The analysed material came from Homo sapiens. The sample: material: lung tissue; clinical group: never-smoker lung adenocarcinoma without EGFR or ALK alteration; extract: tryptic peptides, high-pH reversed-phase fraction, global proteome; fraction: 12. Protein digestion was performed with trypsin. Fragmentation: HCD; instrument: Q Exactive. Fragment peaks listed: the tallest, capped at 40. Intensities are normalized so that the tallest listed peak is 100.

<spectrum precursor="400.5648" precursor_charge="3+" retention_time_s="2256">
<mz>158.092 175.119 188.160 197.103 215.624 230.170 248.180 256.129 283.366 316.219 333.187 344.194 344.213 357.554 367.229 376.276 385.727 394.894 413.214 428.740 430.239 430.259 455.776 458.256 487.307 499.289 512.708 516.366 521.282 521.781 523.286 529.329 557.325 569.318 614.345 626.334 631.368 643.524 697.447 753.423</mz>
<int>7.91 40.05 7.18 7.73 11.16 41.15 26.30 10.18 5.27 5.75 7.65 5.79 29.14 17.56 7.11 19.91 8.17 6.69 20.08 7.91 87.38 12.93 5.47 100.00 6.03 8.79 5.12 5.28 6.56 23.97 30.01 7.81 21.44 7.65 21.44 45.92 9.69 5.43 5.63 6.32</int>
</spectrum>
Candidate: [TMT6plex]-NNVGRPASR, near certain, 99%
PTMs: a TMT 6/10/11-plex tag on the N-terminus
Monoisotopic mass: 1198.6734 Da
Error: -0.7 ppm
Explained intensity: 71%
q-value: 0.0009
Protein match: Mitogen-activated protein kinase kinase kinase 4 (MAP3K4, Q9Y6R4)
Position in protein: 102-110
Identified fragments: 158.092 [y1-NH3] | 175.119 [y1] | 215.624 [y4++] | 230.170 [intact tag] | 256.129 [internal PAS] | 316.219 [a1] | 333.187 [y3] | 344.213 [b1] | 385.727 [b5++] | 394.894 [p-NH3+++] | 413.214 [y4-NH3] | 428.740 [y8++] | 430.239 [y4] | 430.259 [a2] | 458.256 [b2] | 529.329 [a3] | 557.325 [b3] | 569.318 [y5-NH3] | 614.345 [b4] | 626.334 [y6-NH3] | 753.423 [b5-NH3]